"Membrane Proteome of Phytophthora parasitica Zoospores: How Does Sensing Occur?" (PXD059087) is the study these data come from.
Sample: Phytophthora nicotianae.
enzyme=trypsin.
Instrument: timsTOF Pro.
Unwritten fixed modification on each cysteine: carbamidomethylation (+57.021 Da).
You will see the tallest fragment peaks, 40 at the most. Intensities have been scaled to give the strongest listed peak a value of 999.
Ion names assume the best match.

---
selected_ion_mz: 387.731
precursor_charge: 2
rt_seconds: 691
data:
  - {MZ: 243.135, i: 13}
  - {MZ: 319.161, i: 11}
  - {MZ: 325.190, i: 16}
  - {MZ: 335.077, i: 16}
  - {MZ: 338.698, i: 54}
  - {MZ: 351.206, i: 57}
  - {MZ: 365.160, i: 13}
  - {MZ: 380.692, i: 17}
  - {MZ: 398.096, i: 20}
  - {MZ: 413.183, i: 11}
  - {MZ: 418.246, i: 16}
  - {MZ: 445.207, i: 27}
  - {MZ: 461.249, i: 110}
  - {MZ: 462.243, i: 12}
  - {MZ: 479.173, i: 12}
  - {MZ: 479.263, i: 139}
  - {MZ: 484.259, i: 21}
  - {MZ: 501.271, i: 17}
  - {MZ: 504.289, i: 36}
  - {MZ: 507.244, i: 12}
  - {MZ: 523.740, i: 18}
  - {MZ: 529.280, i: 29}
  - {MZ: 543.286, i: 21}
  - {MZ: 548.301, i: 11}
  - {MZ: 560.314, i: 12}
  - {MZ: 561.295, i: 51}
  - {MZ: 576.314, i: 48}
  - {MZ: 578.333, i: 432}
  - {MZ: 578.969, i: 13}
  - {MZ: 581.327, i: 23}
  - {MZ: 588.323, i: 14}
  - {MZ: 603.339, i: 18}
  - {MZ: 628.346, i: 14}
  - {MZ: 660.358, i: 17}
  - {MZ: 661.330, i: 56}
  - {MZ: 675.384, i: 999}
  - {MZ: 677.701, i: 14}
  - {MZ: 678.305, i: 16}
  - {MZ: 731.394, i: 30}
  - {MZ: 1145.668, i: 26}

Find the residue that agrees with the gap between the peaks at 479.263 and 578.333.
The residue matching the gap of 99.070 is valine (V), residue mass 99.068.

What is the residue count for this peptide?
It contains 7 residues.

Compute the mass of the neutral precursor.
In daltons, 773.447, from (m/z − 1.00728) × 2.

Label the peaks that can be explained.
- 351.206: y3
- 479.263: y4
- 578.333: y5
- 675.384: y6
- 628.346: b6
- 461.249: y4-H2O
- 462.243: y4-NH3
- 325.190: PVQ internal
- 529.280: PVQGF internal

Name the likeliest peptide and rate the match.
VPVQGFK
Reliability: almost certain

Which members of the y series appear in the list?
y3, y4, y5 and y6.